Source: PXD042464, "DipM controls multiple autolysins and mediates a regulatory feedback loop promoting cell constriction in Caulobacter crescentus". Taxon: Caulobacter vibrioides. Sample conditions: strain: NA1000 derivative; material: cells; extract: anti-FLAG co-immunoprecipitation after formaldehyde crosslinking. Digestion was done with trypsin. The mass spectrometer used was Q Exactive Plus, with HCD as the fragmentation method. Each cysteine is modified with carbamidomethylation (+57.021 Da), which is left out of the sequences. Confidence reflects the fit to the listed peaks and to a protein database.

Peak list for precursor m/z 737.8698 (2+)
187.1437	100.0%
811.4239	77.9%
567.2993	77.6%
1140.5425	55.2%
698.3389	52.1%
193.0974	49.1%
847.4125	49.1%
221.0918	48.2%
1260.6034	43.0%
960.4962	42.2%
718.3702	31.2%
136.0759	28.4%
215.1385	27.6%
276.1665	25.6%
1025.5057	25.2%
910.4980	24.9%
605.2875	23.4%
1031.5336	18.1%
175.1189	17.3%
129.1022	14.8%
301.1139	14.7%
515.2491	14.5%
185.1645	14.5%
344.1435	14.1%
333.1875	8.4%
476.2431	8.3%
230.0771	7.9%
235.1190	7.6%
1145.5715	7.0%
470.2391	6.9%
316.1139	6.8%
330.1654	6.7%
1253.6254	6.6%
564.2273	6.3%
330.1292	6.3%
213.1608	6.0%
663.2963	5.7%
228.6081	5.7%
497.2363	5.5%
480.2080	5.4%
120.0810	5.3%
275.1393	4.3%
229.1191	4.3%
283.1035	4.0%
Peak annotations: 175.1189 is y1 +R, 276.1665 is y2 +T, 476.2431 is y4 +AE, 605.2875 is y5 +E, 718.3702 is y6 +I, 847.4125 is y7 +E, 960.4962 is y8 +L, 1031.5336 is y9 +A, 1145.5715 is y10 +N, 1260.6034 is y11 +D, 215.1385 is b2 +TL, 330.1654 is b3 +D, 515.2491 is b5 +NA, 497.2363 is b5-H2O, 187.1437 is a2, 229.1191 is internal LD, 230.0771 is internal DN, 301.1139 is internal DNA, 330.1292 is internal EAE
Best match: TLDNALEIEAETR
ID confidence: 99%
Modifications: none
Monoisotopic mass: 1473.7311 Da
Share of listed intensity explained: 45%
Cleavages seen: 10 of 12
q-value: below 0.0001
From protein: Methionine aminopeptidase (map, A0A0H3C9X3)
Species: Caulobacter vibrioides
Precursor neutral mass: 1473.725 Da
Order taken from the database: T1-L2, A10-E11